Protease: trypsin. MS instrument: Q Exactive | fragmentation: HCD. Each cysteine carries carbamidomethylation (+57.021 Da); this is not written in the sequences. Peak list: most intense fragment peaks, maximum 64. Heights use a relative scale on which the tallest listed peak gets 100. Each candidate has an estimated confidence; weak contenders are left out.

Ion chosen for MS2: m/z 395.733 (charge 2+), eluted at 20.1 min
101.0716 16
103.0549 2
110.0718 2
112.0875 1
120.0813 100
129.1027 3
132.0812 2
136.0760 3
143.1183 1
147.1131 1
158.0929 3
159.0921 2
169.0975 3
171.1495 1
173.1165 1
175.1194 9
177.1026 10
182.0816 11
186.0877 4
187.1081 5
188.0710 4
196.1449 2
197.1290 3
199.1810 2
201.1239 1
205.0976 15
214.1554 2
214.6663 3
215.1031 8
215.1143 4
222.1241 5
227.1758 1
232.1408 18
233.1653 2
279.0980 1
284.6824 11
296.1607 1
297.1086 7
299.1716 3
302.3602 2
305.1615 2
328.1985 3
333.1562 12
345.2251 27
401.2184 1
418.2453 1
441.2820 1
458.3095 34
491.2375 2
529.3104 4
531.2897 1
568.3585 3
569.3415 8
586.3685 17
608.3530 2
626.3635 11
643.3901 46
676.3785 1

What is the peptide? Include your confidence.
FGQIIGR
Match probability: 0.99

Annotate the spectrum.
101.0716 imm. Q | 112.0875 imm. R-NH3 | 120.0813 imm. F | 158.0929 y1-NH3+ | 175.1194 y1+ | 177.1026 a2+ | 186.0877 int(GQ) | 199.1810 int(II-CO) | 205.0976 b2+ | 215.1143 y2-NH3+ | 227.1758 int(II) | 232.1408 y2+ | 299.1716 int(GQI) | 305.1615 a3+ | 328.1985 y3-NH3+ | 333.1562 b3+ | 345.2251 y3+ | 441.2820 y4-NH3+ | 458.3095 y4+ | 569.3415 y5-NH3+ | 586.3685 y5+ | 626.3635 y6-NH3+ | 643.3901 y6+

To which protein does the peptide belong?
Monovalent cation-H antiporter-2, CPA2 family (kefC_2, A0A378K8S9), residues 423 to 429; number of other genes with the same peptide: 4.

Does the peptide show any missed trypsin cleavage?
There are none.

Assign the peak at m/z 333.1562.
Ion b3+ is the peak at m/z 333.1562: the first 3 residues (FGQ), charge 1+.

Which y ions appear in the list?
y1, y2, y3, y4, y5 and y6.